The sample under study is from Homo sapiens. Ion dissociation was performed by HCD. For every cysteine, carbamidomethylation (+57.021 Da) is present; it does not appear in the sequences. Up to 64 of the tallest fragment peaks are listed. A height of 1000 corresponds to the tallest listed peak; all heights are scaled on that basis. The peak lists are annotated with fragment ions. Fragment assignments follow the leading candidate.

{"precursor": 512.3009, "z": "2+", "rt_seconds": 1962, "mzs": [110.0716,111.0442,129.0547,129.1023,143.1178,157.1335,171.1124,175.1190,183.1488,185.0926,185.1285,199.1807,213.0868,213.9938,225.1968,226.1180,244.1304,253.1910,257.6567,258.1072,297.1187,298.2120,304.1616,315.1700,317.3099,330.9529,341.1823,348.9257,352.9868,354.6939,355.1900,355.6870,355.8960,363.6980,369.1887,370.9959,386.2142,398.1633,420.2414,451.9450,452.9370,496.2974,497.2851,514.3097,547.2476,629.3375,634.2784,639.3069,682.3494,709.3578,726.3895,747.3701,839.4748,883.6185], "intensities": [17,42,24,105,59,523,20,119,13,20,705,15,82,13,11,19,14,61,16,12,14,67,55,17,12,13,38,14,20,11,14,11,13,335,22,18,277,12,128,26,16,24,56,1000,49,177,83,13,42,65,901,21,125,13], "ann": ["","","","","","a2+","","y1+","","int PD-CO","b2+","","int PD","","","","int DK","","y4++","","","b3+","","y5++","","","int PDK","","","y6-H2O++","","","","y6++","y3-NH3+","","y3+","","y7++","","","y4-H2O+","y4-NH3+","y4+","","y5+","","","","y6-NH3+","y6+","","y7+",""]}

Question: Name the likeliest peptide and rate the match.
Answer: AILPDKPNR
Reliability: 0.99
Also possible: none in contention

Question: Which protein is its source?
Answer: Regulator of G-protein signaling 8 (RGS8, P57771), residues 32 to 40.

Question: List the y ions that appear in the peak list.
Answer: y1, y3, y4, y5, y6 and y7.

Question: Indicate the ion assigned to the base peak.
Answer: The m/z 514.3097 peak is y4+, meaning the last 4 residues (KPNR), charge 1+.